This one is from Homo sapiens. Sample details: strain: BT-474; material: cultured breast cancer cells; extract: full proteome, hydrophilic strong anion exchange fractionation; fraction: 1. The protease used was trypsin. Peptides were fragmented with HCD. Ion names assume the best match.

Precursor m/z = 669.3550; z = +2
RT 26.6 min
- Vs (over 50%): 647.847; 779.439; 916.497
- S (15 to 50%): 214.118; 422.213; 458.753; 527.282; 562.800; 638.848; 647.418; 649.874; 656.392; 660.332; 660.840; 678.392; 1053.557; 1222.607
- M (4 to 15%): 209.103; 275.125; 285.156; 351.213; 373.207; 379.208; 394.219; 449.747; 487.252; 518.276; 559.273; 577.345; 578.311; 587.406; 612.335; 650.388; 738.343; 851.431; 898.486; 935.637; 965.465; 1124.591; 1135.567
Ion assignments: AH internal (209.103), b2 (214.118), HH internal (275.125), b3 (285.156), a4 (394.219), b4 (422.213), y8-H2O++ (449.747), y8++ (458.753), y9-H2O++ (518.276), y9++ (527.282), b5 (559.273), y10++ (562.800), y5 (577.345), y11++ (612.335), precursor-NH3++ (660.840), y6 (678.392), y7 (779.439), y8-H2O (898.486), y8 (916.497), y9 (1053.557), y10 (1124.591)
Plausible peptides:
1) (+43.01)-AVAHHTTAAFIR [99%]
Modifications: carbamylation on the N-terminus
Elemental formula: C59H92N20O16
Bond coverage: 7 of 11
Protein: 26S proteasome regulatory subunit 6B (PSMC4, P43686)
Residues: 218-229
Measured neutral mass: 1336.695 Da